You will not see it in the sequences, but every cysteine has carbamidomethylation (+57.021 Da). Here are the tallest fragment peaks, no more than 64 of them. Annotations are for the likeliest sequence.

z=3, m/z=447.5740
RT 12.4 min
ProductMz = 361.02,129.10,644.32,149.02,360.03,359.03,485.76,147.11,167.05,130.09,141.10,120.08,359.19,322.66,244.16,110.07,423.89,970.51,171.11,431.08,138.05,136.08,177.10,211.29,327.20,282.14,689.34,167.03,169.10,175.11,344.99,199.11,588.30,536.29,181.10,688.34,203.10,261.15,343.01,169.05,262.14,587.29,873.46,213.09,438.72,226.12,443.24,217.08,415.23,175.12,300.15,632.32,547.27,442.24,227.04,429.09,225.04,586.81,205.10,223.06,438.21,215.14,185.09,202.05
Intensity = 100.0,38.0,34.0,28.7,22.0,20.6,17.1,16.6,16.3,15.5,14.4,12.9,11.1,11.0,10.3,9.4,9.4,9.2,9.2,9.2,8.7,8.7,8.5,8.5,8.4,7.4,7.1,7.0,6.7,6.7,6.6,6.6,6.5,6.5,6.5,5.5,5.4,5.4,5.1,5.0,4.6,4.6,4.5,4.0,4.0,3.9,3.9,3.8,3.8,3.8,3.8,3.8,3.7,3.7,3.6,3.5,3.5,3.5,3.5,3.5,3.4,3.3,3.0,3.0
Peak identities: 147.11 -> y1 +K; 262.14 -> y2 +D; 359.19 -> y3 +P; 547.27 -> y5 +ST; 644.32 -> y6 +P; 322.66 -> y6^2; 873.46 -> y8 +TK; 970.51 -> y9 +P; 485.76 -> y9^2; 536.29 -> y10^2 +T; 586.81 -> y11^2 +T; 423.89 -> y12^3 +P; 169.10 -> b2 +AP; 129.10 -> y1-18; 130.09 -> y1-17; 141.10 -> a2; 282.14 -> internal-PTT-18; 300.15 -> internal-PTT; 327.20 -> internal-PTK
Best match: APTTPTKPSTPDK
Conf.: 99%
Alternative assignments: -
Modifications: none | Formula: C58H97N15O21 | Bond coverage: 10 of 12 | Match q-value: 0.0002

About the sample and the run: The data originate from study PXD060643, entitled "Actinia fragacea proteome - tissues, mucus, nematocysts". Sample source (organism): Actinia fragacea. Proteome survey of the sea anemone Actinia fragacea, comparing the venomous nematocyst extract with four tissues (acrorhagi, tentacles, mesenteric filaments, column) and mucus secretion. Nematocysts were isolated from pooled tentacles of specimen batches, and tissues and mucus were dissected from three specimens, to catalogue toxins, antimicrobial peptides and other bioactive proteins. Conditions of this sample: extract: SDT buffer protein extract, trypsin digest. Cleavage enzyme: trypsin. Run on Q Exactive HF.